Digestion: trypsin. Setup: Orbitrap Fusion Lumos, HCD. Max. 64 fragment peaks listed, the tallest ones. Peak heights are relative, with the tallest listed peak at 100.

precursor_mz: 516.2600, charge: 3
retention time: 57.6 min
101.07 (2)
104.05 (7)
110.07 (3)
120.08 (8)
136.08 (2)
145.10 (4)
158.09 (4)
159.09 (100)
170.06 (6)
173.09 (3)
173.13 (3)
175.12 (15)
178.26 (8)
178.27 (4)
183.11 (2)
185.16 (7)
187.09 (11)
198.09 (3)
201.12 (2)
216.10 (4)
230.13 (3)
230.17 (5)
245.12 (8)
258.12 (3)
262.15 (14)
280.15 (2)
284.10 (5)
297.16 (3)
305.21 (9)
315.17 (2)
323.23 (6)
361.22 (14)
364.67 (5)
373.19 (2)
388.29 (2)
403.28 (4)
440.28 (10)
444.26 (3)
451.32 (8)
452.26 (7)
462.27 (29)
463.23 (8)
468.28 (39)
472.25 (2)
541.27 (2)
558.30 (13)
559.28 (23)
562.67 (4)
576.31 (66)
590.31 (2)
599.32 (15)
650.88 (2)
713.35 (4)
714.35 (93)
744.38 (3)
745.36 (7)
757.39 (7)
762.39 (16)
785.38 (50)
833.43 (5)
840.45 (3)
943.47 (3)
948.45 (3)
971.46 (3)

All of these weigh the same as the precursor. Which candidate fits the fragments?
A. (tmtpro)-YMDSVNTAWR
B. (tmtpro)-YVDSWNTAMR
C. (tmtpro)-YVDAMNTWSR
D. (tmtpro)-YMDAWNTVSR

Choice D ((tmtpro)-YMDAWNTVSR). Compare the matched b and y ions: 6 for A, 2 for B, 3 for C and 13 for D.

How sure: firm, 99%
Assigned peaks: [(104.05, "immonium M"), (136.08, "immonium Y"), (158.09, "y1-17"), (159.09, "immonium W"), (173.13, "TV-28 internal"), (175.12, "y1"), (183.11, "TV-18 internal"), (198.09, "NT-18 internal"), (201.12, "TV internal"), (216.10, "NT internal"), (230.13, "AW-28 internal"), (245.12, "y2-17"), (258.12, "AW internal"), (262.15, "y2"), (280.15, "y5-17^2+"), (297.16, "NTV-18 internal"), (305.21, "cleaved tag"), (315.17, "NTV internal"), (361.22, "y3"), (373.19, "y6-17^2+"), (440.28, "a1"), (444.26, "y4-18"), (462.27, "y4"), (468.28, "b1"), (558.30, "y5-18"), (559.28, "y5-17"), (576.31, "y5"), (599.32, "b2"), (714.35, "b3"), (744.38, "y6-18"), (745.36, "y6-17"), (757.39, "a4"), (762.39, "y6"), (785.38, "b4"), (833.43, "y7"), (943.47, "a5"), (948.45, "y8"), (971.46, "b5")]